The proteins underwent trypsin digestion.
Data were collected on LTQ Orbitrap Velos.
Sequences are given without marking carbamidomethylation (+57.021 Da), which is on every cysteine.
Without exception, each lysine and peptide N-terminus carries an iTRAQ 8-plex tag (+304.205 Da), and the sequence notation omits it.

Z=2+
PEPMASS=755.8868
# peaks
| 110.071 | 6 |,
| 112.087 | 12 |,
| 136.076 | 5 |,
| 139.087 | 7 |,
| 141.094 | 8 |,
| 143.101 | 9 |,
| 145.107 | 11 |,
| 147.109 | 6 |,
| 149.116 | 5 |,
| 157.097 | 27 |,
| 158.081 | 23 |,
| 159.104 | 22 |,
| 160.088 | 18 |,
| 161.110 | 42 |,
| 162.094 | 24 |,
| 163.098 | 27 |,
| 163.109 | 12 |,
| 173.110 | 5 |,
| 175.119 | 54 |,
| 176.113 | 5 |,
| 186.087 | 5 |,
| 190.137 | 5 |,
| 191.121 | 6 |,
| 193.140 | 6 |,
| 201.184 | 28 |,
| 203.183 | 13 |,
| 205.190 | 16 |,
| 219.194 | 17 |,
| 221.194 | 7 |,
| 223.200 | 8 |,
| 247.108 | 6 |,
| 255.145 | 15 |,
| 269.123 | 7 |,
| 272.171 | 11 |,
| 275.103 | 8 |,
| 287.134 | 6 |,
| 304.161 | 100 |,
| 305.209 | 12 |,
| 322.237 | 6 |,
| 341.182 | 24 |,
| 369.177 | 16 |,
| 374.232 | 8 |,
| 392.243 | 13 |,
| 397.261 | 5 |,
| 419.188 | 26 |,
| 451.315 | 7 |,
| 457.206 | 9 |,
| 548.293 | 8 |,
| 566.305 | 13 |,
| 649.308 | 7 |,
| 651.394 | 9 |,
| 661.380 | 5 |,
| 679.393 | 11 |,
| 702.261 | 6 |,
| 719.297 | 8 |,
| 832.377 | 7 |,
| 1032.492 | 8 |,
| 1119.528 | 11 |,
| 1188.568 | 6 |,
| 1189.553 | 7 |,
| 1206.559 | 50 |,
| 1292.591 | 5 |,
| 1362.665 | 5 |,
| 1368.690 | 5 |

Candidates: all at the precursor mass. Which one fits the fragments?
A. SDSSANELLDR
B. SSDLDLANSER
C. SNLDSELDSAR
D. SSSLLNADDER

Option D: SSSLLNADDER.

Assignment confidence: secure
Peaks accounted for: 175.119 = y(1); 304.161 = y(2); 419.188 = y(3); 719.297 = y(6); 832.377 = y(7); 1032.492 = y(9); 1119.528 = y(10); 392.243 = b(1); 566.305 = b(3); 679.393 = b(4); 287.134 = y(2)-NH3; 702.261 = y(6)-NH3; 548.293 = b(3)-H2O; 661.380 = b(4)-H2O; 651.394 = a(4); 112.087 = imm. R-NH3